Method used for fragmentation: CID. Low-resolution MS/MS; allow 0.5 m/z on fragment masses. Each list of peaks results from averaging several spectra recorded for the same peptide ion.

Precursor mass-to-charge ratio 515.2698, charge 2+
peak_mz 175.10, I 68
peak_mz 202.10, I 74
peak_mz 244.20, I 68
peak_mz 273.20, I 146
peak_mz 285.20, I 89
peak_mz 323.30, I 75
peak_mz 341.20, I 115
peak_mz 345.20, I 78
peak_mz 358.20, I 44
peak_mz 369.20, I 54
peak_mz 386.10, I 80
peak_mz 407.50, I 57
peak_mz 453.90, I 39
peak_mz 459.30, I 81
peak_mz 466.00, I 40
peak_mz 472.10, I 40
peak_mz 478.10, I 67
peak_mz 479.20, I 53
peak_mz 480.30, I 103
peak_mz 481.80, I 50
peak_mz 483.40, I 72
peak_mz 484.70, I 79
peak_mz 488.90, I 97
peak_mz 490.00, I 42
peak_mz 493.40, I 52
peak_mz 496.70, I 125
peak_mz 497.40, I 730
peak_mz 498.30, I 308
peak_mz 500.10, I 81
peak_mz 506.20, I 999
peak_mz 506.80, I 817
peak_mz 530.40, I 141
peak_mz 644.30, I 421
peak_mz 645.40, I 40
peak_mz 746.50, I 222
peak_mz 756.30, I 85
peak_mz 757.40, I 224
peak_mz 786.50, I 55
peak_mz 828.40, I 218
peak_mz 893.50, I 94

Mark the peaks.
mz,ion
202.10,b_2
244.20,y_2
273.20,b_3
345.20,y_3
358.20,a_4
369.20,b_4-NH3
386.10,b_4
459.30,y_4
483.40,b_5-NH3
500.10,b_5
506.20,precursor-H2O^2+
530.40,y_5
644.30,y_6
645.40,y_6 isotope
757.40,y_7
786.50,b_8
828.40,y_8

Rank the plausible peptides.
#1 SNALNANTPK (0.99)

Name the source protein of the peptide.
GYF domain-containing protein mpd2 (mpd2, O36025), residues 778 to 787.

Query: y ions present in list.
y2, y3, y4, y5, y6, y7 and y8.

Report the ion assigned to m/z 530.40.
At m/z 530.40 the ion is y_5, which denotes the last 5 residues (ANTPK), charge 1+.